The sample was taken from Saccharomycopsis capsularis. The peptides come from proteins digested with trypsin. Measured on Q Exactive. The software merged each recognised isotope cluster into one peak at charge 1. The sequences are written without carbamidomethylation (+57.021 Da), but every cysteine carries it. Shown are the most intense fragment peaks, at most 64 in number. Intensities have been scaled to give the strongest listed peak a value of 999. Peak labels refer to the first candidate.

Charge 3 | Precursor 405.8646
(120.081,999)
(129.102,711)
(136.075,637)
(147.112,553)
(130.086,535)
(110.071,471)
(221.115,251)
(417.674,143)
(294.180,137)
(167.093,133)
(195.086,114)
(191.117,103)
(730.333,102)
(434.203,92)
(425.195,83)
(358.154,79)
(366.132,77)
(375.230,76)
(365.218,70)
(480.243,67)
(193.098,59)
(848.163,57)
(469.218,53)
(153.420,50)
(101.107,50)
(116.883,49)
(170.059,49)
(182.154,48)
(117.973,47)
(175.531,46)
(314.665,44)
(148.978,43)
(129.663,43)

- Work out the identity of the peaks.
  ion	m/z
y1	147.11
y2	294.18
y3	365.22
y4	480.24
y6	730.33
y7^2	434.20
y1-H2O	129.10
y1-NH3	130.09
y7-H2O^2	425.20
b4-NH3	469.22
b7-NH3^2	417.67
a1	101.11
int(GH-CO)	167.09
int(GH)	195.09
Imm-H	110.07
Imm-F	120.08
Imm-Y	136.08

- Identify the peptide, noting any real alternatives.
  KYGHSYDAFK
Certainty: 99%

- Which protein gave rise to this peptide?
  Translation initiation factor eIF2 subunit alpha (DASC09_025790, A0AAV5QKV1, Saccharomycopsis crataegensis), residues 137 to 146.

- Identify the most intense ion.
  m/z: 120.081 | Ion: Imm-F | Description: the immonium ion of phenylalanine

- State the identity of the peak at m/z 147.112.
  Peak m/z 147.112 -> y1: the last residue (K), charge 1+.

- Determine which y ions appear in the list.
  y1, y2, y3, y4, y6 and y7.